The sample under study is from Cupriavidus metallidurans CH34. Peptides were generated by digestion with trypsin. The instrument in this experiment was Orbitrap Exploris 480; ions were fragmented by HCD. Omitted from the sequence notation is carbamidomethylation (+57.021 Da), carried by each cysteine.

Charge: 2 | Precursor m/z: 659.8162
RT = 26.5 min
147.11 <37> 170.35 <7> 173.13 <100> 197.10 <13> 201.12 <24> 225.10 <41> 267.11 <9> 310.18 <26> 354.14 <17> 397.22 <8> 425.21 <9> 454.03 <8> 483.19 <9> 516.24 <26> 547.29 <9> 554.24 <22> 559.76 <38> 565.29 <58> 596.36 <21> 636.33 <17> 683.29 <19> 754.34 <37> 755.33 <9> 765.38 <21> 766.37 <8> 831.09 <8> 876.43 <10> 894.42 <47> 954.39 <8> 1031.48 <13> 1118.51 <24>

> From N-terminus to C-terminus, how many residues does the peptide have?
12 amino acid residues.

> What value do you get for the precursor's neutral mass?
1317.618 Da; that is (m/z − 1.00728) times 2.

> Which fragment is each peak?
* 147.11 = y1
* 310.18 = y2
* 565.29 = y5
* 636.33 = y6
* 765.38 = y7
* 894.42 = y8
* 1031.48 = y9
* 516.24 = y9^2+
* 1118.51 = y10
* 559.76 = y10^2+
* 201.12 = b2
* 425.21 = b4
* 683.29 = b6
* 754.34 = b7
* 547.29 = y5-H2O
* 173.13 = a2
* 397.22 = a4
* 197.10 = SH-CO internal
* 225.10 = SH internal
* 267.11 = HE internal
* 354.14 = SHE internal
* 483.19 = SHEE internal

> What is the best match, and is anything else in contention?
- TVSHEEAPGTYK (99%)

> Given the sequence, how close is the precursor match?
Calculated m/z: 659.8173; error: -1.7 ppm.